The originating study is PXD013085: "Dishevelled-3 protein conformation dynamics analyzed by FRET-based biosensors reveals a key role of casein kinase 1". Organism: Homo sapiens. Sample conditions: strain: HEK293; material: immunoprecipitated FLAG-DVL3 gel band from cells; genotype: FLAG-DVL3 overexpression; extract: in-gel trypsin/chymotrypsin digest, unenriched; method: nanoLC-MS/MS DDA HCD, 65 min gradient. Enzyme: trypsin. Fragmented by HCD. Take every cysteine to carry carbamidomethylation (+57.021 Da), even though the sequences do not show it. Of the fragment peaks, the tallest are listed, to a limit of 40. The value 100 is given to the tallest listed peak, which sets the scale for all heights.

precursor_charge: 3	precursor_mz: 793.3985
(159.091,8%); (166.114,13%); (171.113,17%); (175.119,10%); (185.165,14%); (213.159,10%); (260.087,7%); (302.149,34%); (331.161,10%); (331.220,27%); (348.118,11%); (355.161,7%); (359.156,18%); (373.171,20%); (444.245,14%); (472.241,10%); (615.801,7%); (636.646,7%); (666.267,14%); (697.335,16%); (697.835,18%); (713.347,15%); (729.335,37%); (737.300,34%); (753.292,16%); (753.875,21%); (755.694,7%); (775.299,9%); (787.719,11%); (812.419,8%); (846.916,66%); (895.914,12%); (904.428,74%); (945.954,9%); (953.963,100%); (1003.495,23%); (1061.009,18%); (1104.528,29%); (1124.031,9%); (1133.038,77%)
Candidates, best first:
#1 IGSDVVDWLYHNVEGFTDRR (highly likely)
PTMs: none; Mass error: +12.0 ppm; Share of listed intensity explained: 74%; Cleavages seen: 12 of 19; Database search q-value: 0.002; Protein: Segment polarity protein dishevelled homolog DVL-3 (DVL3, Q92997); Position in protein: 443-462; Taxon: Homo sapiens; Observed mass: 2377.174 Da; Cleavage: one end was not made by the enzyme; Residues the ladder does not order: H11-D18
Fragment annotation:
* 159.091 = imm. W
* 166.114 = y2++
* 171.113 = b2
* 175.119 = y1
* 260.087 = int GSD
* 331.220 = y2
* 355.161 = b4-H2O
* 359.156 = int GSDV
* 373.171 = b4
* 444.245 = a5
* 472.241 = b5
* 615.801 = y10++
* 697.335 = y11++
* 697.835 = y11++ isotope
* 753.875 = y12++
* 755.694 = y19+++
* 787.719 = p-NH3+++
* 846.916 = y13++
* 895.914 = y14-NH3++
* 904.428 = y14++
* 953.963 = y15++
* 1003.495 = y16++
* 1061.009 = y17++
* 1104.528 = y18++
* 1124.031 = y19-H2O++
* 1133.038 = y19++